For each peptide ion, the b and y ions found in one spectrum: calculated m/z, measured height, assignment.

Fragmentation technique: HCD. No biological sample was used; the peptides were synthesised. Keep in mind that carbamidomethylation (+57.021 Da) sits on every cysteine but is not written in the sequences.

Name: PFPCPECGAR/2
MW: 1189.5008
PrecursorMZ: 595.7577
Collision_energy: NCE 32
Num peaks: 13
175.119 4 y1
245.128 15 b2
303.178 2 y3
345.155 8 y6++
425.171 14 y7++
463.208 8 y4
473.697 46 y8++
547.231 9 y9++
592.251 3 y5
689.304 99 y6
849.334 19 y7
946.387 100 y8
1093.455 4 y9

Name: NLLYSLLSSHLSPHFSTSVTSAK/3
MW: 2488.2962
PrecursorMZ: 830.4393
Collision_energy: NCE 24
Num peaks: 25
147.113 2 y1
228.134 39 b2
341.218 46 b3
504.282 7 b4
532.772 5 y10++
581.299 12 y11++
591.314 4 b5
624.815 5 y12++
681.357 4 y13++
749.886 5 y14++
780.410 5 y8
781.920 5 b14++
793.402 11 y15++
836.918 32 y16++
893.460 32 y17++
927.478 5 y9
950.002 18 y18++
993.518 59 y19++
1075.050 100 y20++
1131.592 50 y21++
1161.590 7 y11
1241.689 4 b11
1248.622 5 y12
1328.721 4 b12
1361.706 2 y13

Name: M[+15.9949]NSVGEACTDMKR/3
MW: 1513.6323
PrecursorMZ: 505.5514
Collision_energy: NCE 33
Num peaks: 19
175.119 31 y1
217.631 8 y3++
262.086 30 b2
303.214 7 y2
325.668 7 y5++
349.118 10 b3
434.254 29 y3
441.202 36 y7++
534.234 100 y9++
549.281 27 y4
583.768 30 y10++
627.284 24 y11++
634.250 5 b6
650.329 48 y5
684.306 6 y12++
810.360 29 y6
881.397 33 y7
1010.439 7 y8
1067.461 23 y9

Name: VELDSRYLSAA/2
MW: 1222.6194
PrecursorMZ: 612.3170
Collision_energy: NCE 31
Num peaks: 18
161.092 17 y2
229.118 78 b2
248.124 8 y3
342.202 4 b3
350.685 2 b6++
432.217 2 b7++
457.229 2 b4
532.275 1 b9++
680.373 1 y6
700.362 7 b6
767.405 45 y7
863.426 13 b7
882.432 49 y8
976.510 19 b8
995.516 100 y9
1063.542 17 b9
1124.558 25 y10
1134.579 3 b10